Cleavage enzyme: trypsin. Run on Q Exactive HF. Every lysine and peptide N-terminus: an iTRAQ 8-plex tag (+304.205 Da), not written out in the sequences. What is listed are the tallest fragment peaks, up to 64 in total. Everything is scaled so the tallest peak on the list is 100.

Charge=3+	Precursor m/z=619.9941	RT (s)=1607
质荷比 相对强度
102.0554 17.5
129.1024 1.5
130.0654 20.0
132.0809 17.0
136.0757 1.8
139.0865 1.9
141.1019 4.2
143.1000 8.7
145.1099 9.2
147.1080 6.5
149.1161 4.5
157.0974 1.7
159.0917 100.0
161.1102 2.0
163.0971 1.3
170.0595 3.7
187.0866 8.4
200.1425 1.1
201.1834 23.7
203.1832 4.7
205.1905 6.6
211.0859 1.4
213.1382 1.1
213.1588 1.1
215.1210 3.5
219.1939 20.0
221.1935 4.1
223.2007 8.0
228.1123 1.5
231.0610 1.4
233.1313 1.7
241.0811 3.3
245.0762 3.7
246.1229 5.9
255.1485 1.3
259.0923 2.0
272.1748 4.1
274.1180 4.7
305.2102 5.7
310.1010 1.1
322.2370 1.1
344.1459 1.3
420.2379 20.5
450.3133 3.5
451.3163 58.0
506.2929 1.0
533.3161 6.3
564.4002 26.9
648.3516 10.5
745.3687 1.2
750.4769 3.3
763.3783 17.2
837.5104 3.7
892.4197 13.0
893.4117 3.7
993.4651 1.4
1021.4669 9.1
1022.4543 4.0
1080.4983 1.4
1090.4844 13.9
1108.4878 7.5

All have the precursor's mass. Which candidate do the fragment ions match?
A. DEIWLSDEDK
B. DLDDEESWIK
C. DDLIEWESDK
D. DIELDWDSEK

Option B: DLDDEESWIK. Count of matched b and y ions: 2 for A, 11 for B, 3 for C and 3 for D.

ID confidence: 99%
Fragment ions: 451.32 (y_1) | 564.40 (y_2) | 750.48 (y_3) | 837.51 (y_4) | 420.24 (b_1) | 533.32 (b_2) | 648.35 (b_3) | 763.38 (b_4) | 892.42 (b_5) | 1021.47 (b_6) | 1108.49 (b_7) | 745.37 (b_4-18) | 1090.48 (b_7-18) | 993.47 (a_6) | 1080.50 (a_7) | 231.06 (internal DD) | 241.08 (internal EE-18) | 245.08 (internal DE) | 246.12 (internal SW-28) | 259.09 (internal EE) | 274.12 (internal SW) | 344.15 (internal LDD) | 102.06 (E immonium) | 159.09 (W immonium) | 305.21 (tag ion)